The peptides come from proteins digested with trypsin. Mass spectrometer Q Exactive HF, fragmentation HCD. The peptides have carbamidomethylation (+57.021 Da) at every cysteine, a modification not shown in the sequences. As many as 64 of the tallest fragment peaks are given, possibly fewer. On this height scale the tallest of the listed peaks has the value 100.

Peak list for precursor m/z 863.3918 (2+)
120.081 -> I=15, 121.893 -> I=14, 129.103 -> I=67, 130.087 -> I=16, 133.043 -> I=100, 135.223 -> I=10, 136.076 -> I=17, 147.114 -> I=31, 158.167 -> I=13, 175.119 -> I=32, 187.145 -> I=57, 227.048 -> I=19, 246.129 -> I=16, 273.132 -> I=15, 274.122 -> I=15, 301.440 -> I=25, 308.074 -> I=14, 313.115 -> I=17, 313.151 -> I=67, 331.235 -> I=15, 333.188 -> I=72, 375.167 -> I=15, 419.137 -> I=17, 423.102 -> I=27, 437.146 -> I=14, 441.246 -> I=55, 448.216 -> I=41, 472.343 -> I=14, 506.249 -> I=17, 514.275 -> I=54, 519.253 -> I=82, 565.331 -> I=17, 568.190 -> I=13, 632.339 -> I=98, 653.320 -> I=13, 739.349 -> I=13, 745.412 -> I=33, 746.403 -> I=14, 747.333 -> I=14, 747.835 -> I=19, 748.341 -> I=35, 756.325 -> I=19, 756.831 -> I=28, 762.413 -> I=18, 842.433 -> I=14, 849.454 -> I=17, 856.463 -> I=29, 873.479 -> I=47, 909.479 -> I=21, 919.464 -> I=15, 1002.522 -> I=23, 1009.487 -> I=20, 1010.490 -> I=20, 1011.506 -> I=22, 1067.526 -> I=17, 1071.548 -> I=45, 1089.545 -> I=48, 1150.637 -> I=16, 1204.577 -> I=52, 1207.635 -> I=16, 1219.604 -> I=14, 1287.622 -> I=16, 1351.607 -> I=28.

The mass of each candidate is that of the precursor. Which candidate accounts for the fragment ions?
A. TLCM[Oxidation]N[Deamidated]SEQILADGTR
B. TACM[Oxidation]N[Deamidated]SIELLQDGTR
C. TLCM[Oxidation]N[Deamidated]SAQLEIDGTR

A - TLCM[Oxidation]N[Deamidated]SEQILADGTR. The counts of b and y ions that match are 13 for A, 3 for B and 9 for C.

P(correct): 99%
Identified fragments:
immonium C(cam)	133.043
y1	175.119
a2	187.145
LC-CO internal	246.129
LC internal	274.122
CM[Oxidation] internal	308.074
y3	333.188
b3	375.167
CM[Oxidation]N[Deamidated] internal	423.102
y4	448.216
y5	519.253
y6	632.339
y7	745.412
y13-H2O^2	747.333
y13-H2O^2 13C	747.835
y13^2	756.325
y13^2 13C	756.831
y8-NH3	856.463
y8	873.479
y9	1002.522
y10-H2O	1071.548
y10	1089.545
y11	1204.577
y12-CH4SO	1287.622
y12	1351.607